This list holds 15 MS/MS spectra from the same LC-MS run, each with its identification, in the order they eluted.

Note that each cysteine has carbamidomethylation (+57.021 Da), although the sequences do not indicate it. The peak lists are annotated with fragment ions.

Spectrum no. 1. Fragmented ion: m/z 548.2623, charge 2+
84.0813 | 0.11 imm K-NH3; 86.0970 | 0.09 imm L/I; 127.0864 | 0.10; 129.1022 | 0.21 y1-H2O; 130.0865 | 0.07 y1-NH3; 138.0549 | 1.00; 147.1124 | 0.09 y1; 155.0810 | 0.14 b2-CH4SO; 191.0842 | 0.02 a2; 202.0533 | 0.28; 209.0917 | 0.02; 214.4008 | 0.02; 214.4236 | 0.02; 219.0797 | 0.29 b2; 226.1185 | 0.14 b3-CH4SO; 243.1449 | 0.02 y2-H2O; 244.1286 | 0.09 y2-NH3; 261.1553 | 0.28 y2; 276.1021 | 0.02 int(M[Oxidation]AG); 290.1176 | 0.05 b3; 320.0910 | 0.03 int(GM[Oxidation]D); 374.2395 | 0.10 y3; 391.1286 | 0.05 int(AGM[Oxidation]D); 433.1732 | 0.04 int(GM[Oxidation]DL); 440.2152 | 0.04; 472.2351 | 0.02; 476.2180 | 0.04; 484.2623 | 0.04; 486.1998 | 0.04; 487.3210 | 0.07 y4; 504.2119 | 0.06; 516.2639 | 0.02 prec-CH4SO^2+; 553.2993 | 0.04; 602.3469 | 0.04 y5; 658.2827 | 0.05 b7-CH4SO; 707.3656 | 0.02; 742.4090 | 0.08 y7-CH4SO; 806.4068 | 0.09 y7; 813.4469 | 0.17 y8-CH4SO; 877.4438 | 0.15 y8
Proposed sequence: AM[Oxidation]AGM[Oxidation]DLINK
How sure: near certain
Mods: oxidation on M2 and oxidation on M5
Precursor mass error: +0.0 ppm
Share of listed intensity explained: 59%
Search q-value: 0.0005

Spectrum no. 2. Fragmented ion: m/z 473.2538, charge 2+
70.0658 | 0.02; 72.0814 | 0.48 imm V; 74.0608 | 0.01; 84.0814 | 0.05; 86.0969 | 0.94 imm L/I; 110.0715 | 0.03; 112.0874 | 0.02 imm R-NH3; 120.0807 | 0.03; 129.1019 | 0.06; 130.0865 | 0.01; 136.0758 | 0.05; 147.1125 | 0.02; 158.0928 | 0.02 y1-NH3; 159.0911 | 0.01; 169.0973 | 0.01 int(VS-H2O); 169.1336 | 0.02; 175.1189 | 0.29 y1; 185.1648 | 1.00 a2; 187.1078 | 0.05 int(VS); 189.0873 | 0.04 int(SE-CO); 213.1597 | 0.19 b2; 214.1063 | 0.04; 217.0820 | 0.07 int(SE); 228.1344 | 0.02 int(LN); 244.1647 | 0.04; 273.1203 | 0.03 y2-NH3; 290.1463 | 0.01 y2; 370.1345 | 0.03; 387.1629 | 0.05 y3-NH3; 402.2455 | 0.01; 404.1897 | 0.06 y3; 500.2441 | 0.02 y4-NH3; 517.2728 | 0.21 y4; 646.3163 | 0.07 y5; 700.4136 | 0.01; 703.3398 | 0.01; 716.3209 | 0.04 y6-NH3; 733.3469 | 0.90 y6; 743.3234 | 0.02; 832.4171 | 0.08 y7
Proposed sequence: LVSELNDR
How sure: near certain
Mods: none
Precursor mass error: +0.4 ppm
Share of listed intensity explained: 91%
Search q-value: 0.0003

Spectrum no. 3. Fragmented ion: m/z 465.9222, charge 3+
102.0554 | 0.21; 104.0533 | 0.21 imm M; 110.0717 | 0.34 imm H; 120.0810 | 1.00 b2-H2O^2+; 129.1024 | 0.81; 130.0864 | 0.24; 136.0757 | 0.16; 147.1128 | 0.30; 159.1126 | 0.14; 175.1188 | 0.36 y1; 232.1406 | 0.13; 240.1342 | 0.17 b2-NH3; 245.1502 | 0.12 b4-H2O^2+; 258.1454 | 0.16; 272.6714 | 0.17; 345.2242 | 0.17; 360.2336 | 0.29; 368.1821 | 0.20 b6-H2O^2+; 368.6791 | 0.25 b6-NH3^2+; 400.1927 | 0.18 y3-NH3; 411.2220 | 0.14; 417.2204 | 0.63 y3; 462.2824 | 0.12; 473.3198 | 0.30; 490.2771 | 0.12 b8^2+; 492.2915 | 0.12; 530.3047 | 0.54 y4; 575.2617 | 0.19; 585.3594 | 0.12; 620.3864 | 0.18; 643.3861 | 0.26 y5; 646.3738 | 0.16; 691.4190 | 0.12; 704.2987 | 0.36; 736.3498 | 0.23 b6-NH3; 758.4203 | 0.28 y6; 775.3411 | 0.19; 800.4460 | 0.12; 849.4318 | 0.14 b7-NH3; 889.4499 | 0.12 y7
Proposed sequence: QKLHMDIINQR
How sure: near certain
Mods: none
Precursor mass error: -0.3 ppm
Share of listed intensity explained: 51%
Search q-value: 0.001
Probably mixed in: MRDTAEAFLGRK (3+), giving y1 147.1128, y3 360.2336, y4 473.3198, b5 575.2617, y5 620.3864, b6 704.2987, b7 775.3411

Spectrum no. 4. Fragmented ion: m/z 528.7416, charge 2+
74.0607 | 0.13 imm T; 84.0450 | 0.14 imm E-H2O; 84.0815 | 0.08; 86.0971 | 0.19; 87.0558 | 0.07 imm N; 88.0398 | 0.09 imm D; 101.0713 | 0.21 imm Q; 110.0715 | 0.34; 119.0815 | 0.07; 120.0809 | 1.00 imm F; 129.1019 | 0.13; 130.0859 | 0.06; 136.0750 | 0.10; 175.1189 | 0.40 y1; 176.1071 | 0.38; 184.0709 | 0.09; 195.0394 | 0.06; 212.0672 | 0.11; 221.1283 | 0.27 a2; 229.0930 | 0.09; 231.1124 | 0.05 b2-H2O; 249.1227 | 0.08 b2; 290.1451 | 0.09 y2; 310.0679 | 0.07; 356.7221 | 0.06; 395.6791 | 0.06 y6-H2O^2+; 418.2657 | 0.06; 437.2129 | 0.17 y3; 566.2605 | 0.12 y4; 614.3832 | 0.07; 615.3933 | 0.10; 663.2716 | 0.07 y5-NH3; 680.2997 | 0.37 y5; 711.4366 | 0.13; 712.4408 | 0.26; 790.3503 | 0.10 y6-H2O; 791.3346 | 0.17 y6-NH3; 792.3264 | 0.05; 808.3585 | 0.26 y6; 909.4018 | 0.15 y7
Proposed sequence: FTQNEFDR
How sure: near certain
Mods: none
Precursor mass error: +1.3 ppm
Share of listed intensity explained: 62%
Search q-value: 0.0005

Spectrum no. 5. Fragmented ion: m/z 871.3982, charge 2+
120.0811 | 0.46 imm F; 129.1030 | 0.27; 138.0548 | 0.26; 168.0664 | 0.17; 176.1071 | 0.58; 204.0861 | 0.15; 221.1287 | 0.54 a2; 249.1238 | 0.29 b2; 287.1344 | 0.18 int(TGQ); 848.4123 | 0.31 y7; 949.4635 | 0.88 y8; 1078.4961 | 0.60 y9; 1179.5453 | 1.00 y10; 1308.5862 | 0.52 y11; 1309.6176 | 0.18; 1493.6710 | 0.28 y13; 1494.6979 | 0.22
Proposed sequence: FTGQETETSQTRDEL
How sure: very likely
Mods: none
Precursor mass error: +0.9 ppm
Share of listed intensity explained: 73%
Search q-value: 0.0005

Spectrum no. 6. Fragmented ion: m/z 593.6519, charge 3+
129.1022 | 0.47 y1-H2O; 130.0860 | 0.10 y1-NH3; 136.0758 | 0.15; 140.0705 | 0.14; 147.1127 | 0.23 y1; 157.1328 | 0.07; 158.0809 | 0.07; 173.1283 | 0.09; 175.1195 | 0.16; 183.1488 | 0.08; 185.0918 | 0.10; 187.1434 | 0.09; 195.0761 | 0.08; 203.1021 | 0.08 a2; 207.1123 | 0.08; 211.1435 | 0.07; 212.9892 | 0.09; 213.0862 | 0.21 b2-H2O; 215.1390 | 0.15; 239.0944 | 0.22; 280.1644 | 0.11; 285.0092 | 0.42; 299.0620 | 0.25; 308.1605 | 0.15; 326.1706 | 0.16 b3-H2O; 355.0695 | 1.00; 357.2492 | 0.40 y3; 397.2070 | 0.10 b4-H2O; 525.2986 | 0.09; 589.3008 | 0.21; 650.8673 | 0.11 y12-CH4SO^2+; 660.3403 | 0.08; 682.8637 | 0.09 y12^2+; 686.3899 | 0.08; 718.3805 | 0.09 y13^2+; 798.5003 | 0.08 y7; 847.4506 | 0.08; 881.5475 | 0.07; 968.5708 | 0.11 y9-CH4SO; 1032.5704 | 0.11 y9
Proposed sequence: ETLAGM[Oxidation]KSM[Oxidation]ITNLPLK
How sure: very likely
Mods: oxidation on M6 and oxidation on M9
Precursor mass error: +1.2 ppm
Share of listed intensity explained: 36%
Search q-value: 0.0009

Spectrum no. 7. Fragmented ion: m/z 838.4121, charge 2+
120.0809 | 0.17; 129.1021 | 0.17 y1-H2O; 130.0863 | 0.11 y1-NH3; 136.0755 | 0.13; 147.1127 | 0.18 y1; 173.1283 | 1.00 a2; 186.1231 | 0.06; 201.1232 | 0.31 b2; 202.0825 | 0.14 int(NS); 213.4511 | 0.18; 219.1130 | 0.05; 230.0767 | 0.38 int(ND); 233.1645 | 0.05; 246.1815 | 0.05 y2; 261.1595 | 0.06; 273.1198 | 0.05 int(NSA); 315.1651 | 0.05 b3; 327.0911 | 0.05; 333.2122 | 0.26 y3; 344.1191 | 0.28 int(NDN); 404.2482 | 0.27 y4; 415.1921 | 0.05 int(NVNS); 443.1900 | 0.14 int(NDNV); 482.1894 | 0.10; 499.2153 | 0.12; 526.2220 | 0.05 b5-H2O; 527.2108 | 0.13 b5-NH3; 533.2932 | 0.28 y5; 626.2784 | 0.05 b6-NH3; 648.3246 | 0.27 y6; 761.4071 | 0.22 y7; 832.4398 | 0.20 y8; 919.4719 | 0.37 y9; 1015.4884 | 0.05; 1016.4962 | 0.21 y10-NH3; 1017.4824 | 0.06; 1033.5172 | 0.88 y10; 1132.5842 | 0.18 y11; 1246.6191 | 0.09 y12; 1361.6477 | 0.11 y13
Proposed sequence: SINDNVNSALDEASVK
How sure: near certain
Mods: none
Precursor mass error: +2.1 ppm
Share of listed intensity explained: 86%
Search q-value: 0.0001

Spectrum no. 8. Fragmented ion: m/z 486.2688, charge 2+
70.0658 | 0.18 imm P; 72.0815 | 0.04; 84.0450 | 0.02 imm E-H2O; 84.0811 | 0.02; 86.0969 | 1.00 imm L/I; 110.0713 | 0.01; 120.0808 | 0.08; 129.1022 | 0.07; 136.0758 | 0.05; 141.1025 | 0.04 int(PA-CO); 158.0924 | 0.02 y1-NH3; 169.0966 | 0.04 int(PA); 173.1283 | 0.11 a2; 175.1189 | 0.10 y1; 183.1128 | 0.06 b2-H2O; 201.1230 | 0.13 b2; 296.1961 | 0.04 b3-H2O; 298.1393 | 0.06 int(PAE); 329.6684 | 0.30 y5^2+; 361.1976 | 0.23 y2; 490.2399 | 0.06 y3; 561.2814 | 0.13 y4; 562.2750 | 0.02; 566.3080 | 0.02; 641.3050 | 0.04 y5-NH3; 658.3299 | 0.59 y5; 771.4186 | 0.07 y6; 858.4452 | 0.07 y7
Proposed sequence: LSLPAEWR
How sure: near certain
Mods: none
Precursor mass error: -0.6 ppm
Share of listed intensity explained: 91%
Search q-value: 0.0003

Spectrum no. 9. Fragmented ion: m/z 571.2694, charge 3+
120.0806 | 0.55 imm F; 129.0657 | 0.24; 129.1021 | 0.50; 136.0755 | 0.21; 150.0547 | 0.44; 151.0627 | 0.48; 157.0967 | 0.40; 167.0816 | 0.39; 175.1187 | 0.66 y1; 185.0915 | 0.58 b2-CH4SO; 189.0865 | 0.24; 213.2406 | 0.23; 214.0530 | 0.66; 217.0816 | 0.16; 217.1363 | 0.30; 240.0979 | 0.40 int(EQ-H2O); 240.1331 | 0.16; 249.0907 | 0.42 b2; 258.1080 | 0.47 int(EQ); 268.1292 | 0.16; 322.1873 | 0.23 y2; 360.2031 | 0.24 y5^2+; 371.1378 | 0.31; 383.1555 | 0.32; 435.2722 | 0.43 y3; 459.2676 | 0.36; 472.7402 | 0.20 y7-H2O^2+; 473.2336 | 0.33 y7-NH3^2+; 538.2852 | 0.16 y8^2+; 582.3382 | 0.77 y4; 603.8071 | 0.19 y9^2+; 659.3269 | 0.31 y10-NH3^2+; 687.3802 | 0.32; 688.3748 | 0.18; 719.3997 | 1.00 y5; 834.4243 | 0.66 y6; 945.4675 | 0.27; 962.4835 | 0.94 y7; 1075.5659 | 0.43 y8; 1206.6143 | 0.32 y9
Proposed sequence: TM[Oxidation]EQMIQDHFLFR
How sure: near certain
Mods: oxidation on M2
Precursor mass error: +0.3 ppm
Share of listed intensity explained: 59%
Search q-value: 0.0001

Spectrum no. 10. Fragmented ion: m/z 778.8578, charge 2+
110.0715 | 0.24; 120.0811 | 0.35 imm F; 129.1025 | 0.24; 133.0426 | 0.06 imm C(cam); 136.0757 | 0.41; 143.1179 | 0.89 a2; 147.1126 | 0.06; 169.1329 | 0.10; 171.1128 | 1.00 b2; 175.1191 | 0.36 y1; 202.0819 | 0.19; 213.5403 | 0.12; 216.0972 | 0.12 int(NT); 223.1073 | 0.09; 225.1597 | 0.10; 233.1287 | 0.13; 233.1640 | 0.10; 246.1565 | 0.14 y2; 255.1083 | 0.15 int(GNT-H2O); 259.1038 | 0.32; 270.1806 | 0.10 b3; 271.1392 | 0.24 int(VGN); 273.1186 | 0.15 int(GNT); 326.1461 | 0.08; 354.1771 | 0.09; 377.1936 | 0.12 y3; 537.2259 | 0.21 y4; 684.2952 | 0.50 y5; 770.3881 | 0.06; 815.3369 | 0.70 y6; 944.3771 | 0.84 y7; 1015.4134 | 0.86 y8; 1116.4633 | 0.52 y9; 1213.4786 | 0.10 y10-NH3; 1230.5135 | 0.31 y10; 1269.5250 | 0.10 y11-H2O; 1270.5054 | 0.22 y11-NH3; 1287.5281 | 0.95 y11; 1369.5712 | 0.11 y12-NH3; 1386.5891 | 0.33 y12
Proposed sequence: AVVGNTAEMFCMAR
How sure: near certain
Mods: only the fixed ones
Precursor mass error: +4.2 ppm
Share of listed intensity explained: 80%
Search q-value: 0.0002

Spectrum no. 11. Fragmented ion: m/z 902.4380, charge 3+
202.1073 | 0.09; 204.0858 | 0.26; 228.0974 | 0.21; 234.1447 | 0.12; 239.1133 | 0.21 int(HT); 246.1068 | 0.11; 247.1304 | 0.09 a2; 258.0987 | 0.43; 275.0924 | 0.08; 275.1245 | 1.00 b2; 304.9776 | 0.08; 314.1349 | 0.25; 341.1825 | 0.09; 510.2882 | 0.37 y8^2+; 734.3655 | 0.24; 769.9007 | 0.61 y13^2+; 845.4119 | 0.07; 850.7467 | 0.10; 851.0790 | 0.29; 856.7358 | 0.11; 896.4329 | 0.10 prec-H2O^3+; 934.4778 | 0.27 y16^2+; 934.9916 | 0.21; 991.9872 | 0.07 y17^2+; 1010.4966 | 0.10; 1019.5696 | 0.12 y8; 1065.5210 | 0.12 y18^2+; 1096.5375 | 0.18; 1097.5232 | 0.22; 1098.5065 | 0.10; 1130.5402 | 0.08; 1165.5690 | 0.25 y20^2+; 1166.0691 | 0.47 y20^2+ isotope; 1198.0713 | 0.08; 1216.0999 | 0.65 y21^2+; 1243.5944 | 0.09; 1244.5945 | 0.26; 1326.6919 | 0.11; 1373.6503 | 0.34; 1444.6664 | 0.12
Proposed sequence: HHTAEFDITDAAVYDEREFLVAR
How sure: very likely
Mods: none
Precursor mass error: +1.5 ppm
Share of listed intensity explained: 49%
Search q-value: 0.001

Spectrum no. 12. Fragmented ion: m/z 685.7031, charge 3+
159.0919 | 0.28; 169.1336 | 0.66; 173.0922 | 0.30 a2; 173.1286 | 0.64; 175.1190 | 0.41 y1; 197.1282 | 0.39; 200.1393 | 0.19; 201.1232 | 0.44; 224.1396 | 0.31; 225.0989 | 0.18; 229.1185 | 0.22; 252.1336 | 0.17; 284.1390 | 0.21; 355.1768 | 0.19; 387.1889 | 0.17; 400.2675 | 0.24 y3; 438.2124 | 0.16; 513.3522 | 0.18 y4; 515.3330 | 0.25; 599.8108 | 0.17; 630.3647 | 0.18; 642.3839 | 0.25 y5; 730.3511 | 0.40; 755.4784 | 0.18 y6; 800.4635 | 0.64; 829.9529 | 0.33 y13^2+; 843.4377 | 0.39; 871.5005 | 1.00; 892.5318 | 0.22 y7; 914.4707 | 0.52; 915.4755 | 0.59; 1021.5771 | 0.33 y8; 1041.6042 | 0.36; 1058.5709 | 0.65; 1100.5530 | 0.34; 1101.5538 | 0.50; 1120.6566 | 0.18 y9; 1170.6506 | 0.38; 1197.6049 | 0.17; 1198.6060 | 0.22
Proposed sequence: AEPVLDFYVEHLELPKR
How sure: near certain
Mods: none
Precursor mass error: +1.8 ppm
Share of listed intensity explained: 19%
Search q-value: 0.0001
Probably mixed in: TVEGIAGLDINIR (2+), giving b2 201.1232, b4 387.1889, y4 515.3330, y7 800.4635, y8 871.5005, y10 1041.6042, y11 1170.6506

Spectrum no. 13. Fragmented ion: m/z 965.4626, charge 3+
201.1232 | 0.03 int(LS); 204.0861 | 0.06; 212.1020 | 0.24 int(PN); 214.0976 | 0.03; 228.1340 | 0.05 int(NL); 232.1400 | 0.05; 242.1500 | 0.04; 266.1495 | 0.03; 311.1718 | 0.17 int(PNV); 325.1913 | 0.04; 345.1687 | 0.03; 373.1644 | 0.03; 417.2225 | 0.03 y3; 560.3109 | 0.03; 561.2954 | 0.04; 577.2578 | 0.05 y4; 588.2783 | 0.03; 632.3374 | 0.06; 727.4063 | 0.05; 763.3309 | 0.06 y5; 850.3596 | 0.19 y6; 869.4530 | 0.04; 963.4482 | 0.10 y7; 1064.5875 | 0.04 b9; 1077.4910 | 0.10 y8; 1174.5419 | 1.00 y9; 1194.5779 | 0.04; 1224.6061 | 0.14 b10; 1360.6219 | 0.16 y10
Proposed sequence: SKIFM[Oxidation]ITNLCPNVWPNLSWCNQR
How sure: very likely
Mods: oxidation on M5
Precursor mass error: -5.7 ppm
Share of listed intensity explained: 79%
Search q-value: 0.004

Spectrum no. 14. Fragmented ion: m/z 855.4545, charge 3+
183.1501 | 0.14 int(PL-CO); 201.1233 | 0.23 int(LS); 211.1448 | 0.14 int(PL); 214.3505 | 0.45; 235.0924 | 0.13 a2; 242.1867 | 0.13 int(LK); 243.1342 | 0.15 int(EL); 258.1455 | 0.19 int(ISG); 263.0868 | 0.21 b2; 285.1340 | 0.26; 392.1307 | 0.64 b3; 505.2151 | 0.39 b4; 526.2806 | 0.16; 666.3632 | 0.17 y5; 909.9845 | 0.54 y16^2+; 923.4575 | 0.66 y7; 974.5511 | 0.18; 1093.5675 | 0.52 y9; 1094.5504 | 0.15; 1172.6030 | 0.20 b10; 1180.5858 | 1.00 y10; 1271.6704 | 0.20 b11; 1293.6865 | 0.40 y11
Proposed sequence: MMELLKPLSEVISGIQEFRESK
How sure: very likely
Mods: none
Precursor mass error: +1.0 ppm
Share of listed intensity explained: 83%
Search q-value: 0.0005

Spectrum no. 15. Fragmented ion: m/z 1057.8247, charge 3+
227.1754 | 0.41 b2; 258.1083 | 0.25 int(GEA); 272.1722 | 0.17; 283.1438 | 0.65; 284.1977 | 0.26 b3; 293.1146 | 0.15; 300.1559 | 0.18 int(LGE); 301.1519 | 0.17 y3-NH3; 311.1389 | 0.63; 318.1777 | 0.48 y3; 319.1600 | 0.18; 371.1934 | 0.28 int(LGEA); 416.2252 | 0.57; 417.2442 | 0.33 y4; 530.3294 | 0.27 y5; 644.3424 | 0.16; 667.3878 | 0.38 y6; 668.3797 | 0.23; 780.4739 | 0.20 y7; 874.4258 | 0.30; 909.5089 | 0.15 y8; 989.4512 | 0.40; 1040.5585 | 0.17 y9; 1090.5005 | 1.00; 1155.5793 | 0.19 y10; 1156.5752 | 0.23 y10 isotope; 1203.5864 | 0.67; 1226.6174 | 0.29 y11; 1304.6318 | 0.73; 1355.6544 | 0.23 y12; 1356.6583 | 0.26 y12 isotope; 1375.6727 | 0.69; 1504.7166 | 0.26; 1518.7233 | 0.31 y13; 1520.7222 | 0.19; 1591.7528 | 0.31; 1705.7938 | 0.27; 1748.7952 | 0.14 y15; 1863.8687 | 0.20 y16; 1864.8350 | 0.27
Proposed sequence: ILGEATM[Oxidation]YADNIDTEYEADMELHLVNGK
How sure: near certain
Mods: oxidation on M7
Precursor mass error: +3.1 ppm
Share of listed intensity explained: 41%
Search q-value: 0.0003

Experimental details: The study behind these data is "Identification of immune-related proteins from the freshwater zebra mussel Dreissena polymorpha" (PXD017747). organism=Dreissena polymorpha. Digest: trypsin. Mass spectrometer: Q Exactive HF.